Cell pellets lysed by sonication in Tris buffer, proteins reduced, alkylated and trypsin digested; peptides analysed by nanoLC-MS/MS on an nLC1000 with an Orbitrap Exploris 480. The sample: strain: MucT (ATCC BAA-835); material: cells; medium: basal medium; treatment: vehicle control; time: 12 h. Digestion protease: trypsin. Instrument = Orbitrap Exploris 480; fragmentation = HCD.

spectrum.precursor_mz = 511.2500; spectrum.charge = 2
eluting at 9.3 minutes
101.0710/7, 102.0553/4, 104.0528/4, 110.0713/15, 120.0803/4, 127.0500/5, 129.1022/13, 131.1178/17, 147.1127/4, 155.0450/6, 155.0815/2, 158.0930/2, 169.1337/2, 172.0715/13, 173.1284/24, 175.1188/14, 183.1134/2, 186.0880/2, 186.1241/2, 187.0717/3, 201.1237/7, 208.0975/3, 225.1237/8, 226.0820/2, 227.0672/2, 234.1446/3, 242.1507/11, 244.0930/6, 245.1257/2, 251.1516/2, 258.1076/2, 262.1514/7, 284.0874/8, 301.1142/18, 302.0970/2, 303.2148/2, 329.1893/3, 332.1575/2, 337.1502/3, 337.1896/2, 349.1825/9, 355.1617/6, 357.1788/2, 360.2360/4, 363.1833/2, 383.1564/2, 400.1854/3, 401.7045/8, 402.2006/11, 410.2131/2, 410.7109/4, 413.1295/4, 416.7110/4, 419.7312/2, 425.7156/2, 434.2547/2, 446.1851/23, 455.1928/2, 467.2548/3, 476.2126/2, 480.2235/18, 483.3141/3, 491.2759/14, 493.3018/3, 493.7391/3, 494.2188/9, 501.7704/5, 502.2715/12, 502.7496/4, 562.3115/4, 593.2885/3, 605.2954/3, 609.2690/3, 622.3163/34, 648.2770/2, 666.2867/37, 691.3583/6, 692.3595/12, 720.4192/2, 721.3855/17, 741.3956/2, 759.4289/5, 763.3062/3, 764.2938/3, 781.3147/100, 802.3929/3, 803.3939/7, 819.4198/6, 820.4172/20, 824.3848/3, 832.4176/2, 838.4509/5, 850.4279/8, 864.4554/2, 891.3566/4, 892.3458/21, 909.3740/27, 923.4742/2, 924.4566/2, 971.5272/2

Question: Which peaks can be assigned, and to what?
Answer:
* 147.1127 = y1
* 303.2148 = y2
* 360.2360 = y3
* 491.2759 = y4
* 622.3163 = y5
* 721.3855 = y6
* 850.4279 = y7
* 425.7156 = y7²⁺
* 172.0715 = b2
* 301.1142 = b3
* 400.1854 = b4
* 129.1022 = y1-H2O
* 605.2954 = y5-NH3
* 832.4176 = y7-H2O
* 416.7110 = y7-H2O²⁺
* 155.0450 = b2-NH3
* 284.0874 = b3-NH3
* 383.1564 = b4-NH3
* 102.0553 = imm E
* 104.0528 = imm M

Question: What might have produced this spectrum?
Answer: GNEVMMGRK
Confidence: firm

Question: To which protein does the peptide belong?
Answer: ATP-dependent DNA helicase RecQ (Amuc_1710, B2UMH2), residues 599 to 607.

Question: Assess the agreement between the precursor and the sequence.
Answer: m/z calculated: 511.2495. Resulting error: +1.0 ppm.

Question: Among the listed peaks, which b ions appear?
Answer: b2, b3 and b4.